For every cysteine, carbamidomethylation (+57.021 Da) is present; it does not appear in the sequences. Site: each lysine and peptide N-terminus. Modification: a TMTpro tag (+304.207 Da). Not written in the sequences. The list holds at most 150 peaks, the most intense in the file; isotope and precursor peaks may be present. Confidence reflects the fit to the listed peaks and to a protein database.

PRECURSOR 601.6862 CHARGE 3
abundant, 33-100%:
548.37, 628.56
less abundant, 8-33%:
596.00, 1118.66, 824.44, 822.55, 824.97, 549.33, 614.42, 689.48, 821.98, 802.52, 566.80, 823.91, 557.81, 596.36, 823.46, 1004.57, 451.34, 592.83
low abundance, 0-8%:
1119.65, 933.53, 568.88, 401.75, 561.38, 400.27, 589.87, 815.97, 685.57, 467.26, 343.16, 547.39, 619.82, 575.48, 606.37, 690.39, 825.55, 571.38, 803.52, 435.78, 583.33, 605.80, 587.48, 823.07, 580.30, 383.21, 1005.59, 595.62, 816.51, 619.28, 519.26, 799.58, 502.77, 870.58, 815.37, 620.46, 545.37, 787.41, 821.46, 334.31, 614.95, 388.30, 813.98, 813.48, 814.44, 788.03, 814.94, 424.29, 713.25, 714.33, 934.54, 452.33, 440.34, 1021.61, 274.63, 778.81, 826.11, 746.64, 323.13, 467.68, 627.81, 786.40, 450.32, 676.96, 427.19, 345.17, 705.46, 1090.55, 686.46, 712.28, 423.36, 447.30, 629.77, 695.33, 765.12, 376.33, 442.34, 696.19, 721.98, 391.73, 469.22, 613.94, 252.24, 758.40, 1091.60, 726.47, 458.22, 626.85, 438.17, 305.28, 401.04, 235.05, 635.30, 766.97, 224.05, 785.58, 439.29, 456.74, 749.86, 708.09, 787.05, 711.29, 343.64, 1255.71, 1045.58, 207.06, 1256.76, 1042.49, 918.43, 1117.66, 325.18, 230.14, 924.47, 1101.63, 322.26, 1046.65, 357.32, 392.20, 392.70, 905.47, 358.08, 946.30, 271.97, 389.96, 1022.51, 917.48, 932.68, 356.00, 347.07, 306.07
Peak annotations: 451.34: y1 +K, 548.37: y2 +P, 685.57: y3 +H, 799.58: y4 +N, 400.27: y4++, 870.58: y5 +A, 435.78: y5++, 557.81: y7++ +LM, 689.48: b4, 802.52: b5 +L, 401.75: b5++, 933.53: b6 +M, 467.26: b6++, 1004.57: b7 +A, 502.77: b7++, 1118.66: b8 +N, 628.56: b9++ +H, 596.00: p-H2O+++, 452.33: y1 isotope, 549.33: y2 isotope, 686.46: y3 isotope, 690.39: b4 isotope, 803.52: b5 isotope, 934.54: b6 isotope, 1005.59: b7 isotope, 1119.65: b8 isotope
Interpretation: AALELMANHPK - secure, 99%
Modifications: only the fixed ones | Elemental formula: C68[13C]14H137N17[15N]4O21S | Monoisotopic mass: 1802.0370 Da | Error: -0.1 ppm | Intensity explained: 49% | Protein: O-methyltransferase (KY5_2405, A0A291Q7E9) | Protein positions: 188-198 | Measured neutral mass: 1802.037 Da | Order taken from the database: A1-E4

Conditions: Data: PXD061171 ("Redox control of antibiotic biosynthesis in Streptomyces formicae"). The sample comes from Streptomyces formicae. The sample was digested using trypsin. Fragmentation: CID; instrument: Orbitrap Eclipse. Expect fragment mass errors of up to 0.5 m/z.